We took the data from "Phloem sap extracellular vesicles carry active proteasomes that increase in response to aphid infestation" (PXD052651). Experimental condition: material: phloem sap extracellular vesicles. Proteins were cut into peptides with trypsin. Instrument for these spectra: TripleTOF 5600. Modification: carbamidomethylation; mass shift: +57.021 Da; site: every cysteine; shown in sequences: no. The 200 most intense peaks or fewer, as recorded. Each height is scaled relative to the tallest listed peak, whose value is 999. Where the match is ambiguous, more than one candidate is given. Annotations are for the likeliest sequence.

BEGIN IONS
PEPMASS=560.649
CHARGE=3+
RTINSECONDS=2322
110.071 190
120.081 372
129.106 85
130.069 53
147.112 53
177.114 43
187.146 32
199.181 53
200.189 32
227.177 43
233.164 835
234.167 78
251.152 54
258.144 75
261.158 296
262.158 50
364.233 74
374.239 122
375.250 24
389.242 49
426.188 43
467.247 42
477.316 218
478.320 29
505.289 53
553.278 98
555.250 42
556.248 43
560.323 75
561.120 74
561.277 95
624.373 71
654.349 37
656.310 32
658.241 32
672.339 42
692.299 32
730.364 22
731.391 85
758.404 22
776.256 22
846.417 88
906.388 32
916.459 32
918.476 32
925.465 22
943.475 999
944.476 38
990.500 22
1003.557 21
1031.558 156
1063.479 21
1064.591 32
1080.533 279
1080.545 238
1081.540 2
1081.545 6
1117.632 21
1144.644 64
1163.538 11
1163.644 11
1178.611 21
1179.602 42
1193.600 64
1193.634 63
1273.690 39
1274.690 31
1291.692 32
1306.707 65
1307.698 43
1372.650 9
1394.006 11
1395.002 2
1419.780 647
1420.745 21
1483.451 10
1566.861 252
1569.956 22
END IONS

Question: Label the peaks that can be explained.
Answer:
110.071 immonium H
120.081 immonium F
130.069 y_2-NH3++
147.112 y_1
233.164 a_2
234.167 a_2 13C
258.144 y_2-H2O
261.158 b_2
364.233 LIH internal
374.239 b_3
389.242 y_3
477.316 LLIH internal
478.320 LLIH internal 13C
731.391 y_6
758.404 b_13-H2O++
846.417 y_7
925.465 y_8-H2O
943.475 y_8
944.476 y_8 13C
1080.533 y_9
1081.540 y_9 13C
1081.545 y_9 13C
1193.600 y_10
1273.690 b_11-H2O
1274.690 b_11-H2O 13C
1291.692 b_11
1306.707 y_11
1419.780 y_12
1566.861 y_13

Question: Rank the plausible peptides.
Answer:
#1 LFLLIHPDVQDIEK (high, 99%)

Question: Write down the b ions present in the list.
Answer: b2, b3 and b11.

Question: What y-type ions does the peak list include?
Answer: y1, y3, y6, y7, y8, y9, y10, y11, y12 and y13.

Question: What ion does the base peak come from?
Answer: That's y_8 at m/z 943.475, in other words the last 8 residues (PDVQDIEK), charge 1+.

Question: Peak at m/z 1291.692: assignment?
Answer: m/z 1291.692 is labelled b_11, which refers to the first 11 residues (LFLLIHPDVQD), charge 1+.